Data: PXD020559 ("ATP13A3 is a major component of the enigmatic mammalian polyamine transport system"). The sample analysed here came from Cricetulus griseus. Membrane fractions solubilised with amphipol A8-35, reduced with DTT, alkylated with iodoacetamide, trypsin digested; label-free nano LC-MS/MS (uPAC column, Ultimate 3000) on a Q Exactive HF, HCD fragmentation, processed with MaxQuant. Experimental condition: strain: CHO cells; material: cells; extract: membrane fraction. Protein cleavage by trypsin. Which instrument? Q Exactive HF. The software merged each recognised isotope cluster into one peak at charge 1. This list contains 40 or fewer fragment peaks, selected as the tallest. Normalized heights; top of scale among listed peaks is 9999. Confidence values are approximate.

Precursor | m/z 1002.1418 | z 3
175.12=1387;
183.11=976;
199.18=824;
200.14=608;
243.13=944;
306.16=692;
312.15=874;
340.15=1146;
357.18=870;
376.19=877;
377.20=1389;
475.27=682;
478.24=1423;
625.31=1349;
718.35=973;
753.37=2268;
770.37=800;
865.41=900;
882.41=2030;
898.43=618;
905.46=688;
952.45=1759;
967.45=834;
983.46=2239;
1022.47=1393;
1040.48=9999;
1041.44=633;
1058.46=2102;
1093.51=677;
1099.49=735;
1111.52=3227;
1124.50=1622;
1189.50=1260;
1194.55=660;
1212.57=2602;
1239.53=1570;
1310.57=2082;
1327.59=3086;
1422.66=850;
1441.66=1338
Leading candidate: LLASEIYDILQSSNM(+15.99)ADGDSFNEVNSR, probability 90%
Molecular formula: C126H198N34O49S | Theoretical neutral mass: 3003.3768 Da | Error: +8.9 ppm | Bond coverage: 11 of 26 | Residues the ladder does not order: L1-I6, Y7-D8, I9-M15, G18-D19, N22-E23, N25-S26
Assignments: y(1) (175.12) | a(2) (199.18) | y(3) (376.19) | y(4) (475.27) | y(6) (718.35) | y(7) (865.41) | b(8) (905.46) | y(8) (952.45) | y(10) (1124.50) | y(21)++ (1189.50) | y(11) (1239.53) | y(12) (1310.57)